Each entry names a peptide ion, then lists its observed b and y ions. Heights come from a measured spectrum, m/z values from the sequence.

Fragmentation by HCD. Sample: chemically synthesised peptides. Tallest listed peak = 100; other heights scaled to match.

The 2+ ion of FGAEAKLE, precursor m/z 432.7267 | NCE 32
148.0604 <16.00%> y1
205.0972 <100.00%> b2
261.1445 <16.00%> y2
276.1343 <15.00%> b3
330.6818 <1.00%> y6++
389.2395 <43.99%> y3
405.1768 <4.00%> b4
460.2766 <45.00%> y4
476.2140 <3.00%> b5
589.3192 <22.00%> y5
660.3563 <20.00%> y6
717.3777 <54.98%> y7

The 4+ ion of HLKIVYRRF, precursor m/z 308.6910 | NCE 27
190.1263 <1.00%> b3++
246.6683 <3.00%> b4++
251.1503 <38.99%> b2
304.1922 <1.00%> b7+++
321.1795 <18.99%> y4++
322.1874 <3.00%> y2
365.5659 <1.00%> y8+++
370.7137 <100.00%> y5++
379.2452 <6.00%> b3
427.2558 <32.01%> y6++
491.3033 <6.00%> y7++

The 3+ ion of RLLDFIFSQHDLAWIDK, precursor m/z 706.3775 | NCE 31
147.1128 <33.33%> y1
262.1397 <63.33%> y2
375.2238 <20.00%> y3
498.3035 <33.33%> b4
499.2587 <33.33%> y8++
561.3031 <13.33%> y4
606.8040 <13.33%> y10++
629.3406 <13.33%> b10++
632.3402 <10.00%> y5
645.3719 <43.33%> b5
680.3383 <13.33%> y11++
686.8541 <63.33%> b11++
743.3961 <46.66%> b12++
745.4243 <16.66%> y6
758.4559 <60.01%> b6
778.9146 <100.00%> b13++
810.4145 <10.00%> y13++
860.4512 <30.00%> y7
871.9543 <26.66%> b14++
905.5244 <23.33%> b7
928.4963 <10.00%> b15++
986.0098 <16.66%> b16++
992.5564 <13.33%> b8
997.5101 <33.33%> y8
1120.6150 <26.66%> b9
1125.5687 <3.33%> y9
1212.6007 <10.00%> y10
1359.6692 <6.67%> y11

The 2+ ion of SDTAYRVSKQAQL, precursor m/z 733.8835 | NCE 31
203.0663 <42.99%> b2
260.1605 <54.98%> y2
304.1139 <39.99%> b3
331.1976 <23.00%> y3
375.1510 <18.01%> b4
459.2562 <15.00%> y4
568.7884 <50.98%> b10++
604.3069 <58.01%> b11++
632.8541 <100.00%> y11++
668.3362 <73.00%> b12++
694.3155 <30.00%> b6
773.4516 <9.00%> y7
793.3839 <37.01%> b7
880.4159 <54.00%> b8
1008.5109 <81.98%> b9
1092.6160 <12.00%> y9
1136.5695 <56.98%> b10
1207.6066 <52.98%> b11

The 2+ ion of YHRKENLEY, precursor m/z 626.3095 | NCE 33
182.0812 <16.00%> y1
301.1295 <32.01%> b2
311.1237 <4.00%> y2
357.6877 <2.00%> b5++
414.7092 <24.00%> b6++
471.2512 <54.98%> b7++
535.7725 <100.00%> b8++
544.7778 <34.01%> y8++
585.3256 <8.00%> b4
714.3682 <14.00%> b5
795.3883 <4.00%> y6
828.4111 <24.00%> b6
941.4952 <17.00%> b7
951.4894 <18.99%> y7
1070.5377 <12.00%> b8
1088.5483 <6.00%> y8